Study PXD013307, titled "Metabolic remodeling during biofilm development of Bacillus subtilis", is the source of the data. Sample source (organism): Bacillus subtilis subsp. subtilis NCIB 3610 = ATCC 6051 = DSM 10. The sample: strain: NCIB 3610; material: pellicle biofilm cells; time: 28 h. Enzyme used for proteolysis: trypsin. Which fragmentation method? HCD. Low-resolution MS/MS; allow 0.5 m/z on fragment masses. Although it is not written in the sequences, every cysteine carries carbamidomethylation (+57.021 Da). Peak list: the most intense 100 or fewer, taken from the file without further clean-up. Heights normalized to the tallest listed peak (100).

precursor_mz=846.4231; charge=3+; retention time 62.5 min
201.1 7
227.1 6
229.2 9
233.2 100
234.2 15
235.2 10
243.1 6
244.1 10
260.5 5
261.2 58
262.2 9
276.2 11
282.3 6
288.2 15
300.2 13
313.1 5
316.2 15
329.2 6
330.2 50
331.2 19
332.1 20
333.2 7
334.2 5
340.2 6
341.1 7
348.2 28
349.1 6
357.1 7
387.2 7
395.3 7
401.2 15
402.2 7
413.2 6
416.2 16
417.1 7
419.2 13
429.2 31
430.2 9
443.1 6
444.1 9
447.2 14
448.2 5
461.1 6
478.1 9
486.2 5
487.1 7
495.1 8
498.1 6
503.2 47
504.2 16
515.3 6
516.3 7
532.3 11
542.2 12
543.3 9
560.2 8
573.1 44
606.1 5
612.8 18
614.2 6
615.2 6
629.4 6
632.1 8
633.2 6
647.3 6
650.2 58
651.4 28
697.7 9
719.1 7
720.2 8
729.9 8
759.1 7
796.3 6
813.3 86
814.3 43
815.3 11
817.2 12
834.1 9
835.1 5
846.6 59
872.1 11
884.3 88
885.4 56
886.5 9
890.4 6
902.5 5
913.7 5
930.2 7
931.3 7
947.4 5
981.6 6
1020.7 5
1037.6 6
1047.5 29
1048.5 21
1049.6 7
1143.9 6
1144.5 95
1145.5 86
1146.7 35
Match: LFSVLSDQFQNNPYAYFSQLR (confidence 0.99)
Molecular formula: C118H169N29O34
Mass error: +3.5 ppm
Explained intensity: 61%
Bond coverage: 14 of 20
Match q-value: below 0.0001
From protein: Pulcherriminic acid synthase (cypX, O34926)
Measured neutral mass: 2536.247 Da
Order taken from the database: L1-F2, D7-Q8, F9-N12, L20-R21
Annotated peaks:
ion	m/z
a2	233.2
b2-H2O	243.1
b2	261.2
y2	288.2
b3-H2O	330.2
b3	348.2
y3	416.2
a4	419.2
b4-H2O	429.2
b4-H2O isotope	430.2
b4	447.2
b4 isotope	448.2
y4-NH3	486.2
y4	503.2
y4 isotope	504.2
a5	532.3
b5-H2O	542.2
b5	560.2
b6	647.3
y5	650.2
y5 isotope	651.4
y6-NH3	796.3
y6	813.3
y6 isotope	814.3
y7	884.3
y7 isotope	885.4
b8	890.4
y8	1047.5
y8 isotope	1048.5
y9	1144.5
y9 isotope	1145.5